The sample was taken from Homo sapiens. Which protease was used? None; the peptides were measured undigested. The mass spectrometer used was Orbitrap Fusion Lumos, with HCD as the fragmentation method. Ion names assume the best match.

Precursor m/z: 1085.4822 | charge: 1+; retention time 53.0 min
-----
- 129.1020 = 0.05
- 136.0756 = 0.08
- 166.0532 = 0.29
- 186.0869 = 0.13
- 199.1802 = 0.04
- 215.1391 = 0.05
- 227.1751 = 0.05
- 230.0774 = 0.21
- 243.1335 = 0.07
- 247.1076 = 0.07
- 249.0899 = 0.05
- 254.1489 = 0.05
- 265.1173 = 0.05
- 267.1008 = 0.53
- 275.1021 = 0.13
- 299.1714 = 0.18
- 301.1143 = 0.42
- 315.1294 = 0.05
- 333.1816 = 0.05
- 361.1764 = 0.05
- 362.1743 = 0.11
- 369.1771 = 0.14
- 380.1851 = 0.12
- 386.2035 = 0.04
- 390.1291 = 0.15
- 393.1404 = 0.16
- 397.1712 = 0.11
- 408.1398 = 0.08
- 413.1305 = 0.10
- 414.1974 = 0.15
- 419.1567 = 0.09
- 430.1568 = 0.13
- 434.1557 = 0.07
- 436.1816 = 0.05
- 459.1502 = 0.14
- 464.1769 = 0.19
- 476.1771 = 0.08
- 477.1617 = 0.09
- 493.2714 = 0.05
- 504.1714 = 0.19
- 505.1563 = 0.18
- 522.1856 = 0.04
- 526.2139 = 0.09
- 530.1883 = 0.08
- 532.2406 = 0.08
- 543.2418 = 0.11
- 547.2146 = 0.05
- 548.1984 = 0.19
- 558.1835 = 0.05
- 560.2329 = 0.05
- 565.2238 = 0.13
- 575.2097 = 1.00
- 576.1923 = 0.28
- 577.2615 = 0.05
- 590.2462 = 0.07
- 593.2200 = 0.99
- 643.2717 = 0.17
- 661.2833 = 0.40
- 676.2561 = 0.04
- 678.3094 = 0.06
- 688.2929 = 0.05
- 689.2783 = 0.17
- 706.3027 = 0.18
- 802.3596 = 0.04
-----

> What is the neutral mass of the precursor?
Neutral mass: 1084.475 Da; formula: (m/z − 1.00728) × 1.

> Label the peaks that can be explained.
y1 +M(ox) at 166.0532; y2 +T at 267.1008; y3 +I at 380.1851; y4 +I at 493.2714; b3 +EYD at 408.1398; b4 +N at 522.1856; b5 +A at 593.2200; b6 +I at 706.3027; y2-H2O at 249.0899; y3-H2O at 362.1743; b4-H2O at 504.1714; b4-NH3 at 505.1563; b5-H2O at 575.2097; b5-NH3 at 576.1923; b6-H2O at 688.2929; b6-NH3 at 689.2783; b7-NH3 at 802.3596; a2 at 265.1173; a5 at 565.2238; a6 at 678.3094; NA internal at 186.0869; II-CO internal at 199.1802; IT internal at 215.1391; II internal at 227.1751; DN internal at 230.0774; NAI internal at 299.1714; DNA internal at 301.1143; YDN internal at 393.1404; DNAI internal at 414.1974; YDNA internal at 464.1769; immonium Y at 136.0756

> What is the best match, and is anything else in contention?
EYDNAIITM(ox) [confident]

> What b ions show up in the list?
b3, b4, b5 and b6.